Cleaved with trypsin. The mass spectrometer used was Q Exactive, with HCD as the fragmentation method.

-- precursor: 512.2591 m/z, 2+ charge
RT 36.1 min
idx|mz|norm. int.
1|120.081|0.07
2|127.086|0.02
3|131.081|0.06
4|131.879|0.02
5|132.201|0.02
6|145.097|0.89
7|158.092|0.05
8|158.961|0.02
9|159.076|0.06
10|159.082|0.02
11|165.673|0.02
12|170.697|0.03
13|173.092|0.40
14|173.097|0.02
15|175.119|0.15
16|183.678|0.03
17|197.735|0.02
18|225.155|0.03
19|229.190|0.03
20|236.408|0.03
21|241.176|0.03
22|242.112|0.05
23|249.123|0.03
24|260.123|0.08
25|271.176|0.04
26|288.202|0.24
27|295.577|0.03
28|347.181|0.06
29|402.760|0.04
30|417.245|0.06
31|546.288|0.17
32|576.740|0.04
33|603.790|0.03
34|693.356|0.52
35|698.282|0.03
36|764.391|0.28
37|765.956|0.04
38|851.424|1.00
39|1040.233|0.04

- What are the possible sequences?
  TASAFEEIR
Estimated confidence: 0.99

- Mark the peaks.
  175.12 y1 | 288.20 y2 | 417.25 y3 | 546.29 y4 | 693.36 y5 | 347.18 y5^2 | 764.39 y6 | 851.42 y7 | 173.09 b2 | 260.12 b3 | 158.09 y1-17 | 271.18 y2-17 | 242.11 b3-18 | 145.10 a2 | 131.08 int(AS-28) | 159.08 int(AS) | 120.08 Imm-F

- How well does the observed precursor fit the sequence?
  Error in ppm: +0.4 (calculated m/z 512.2589).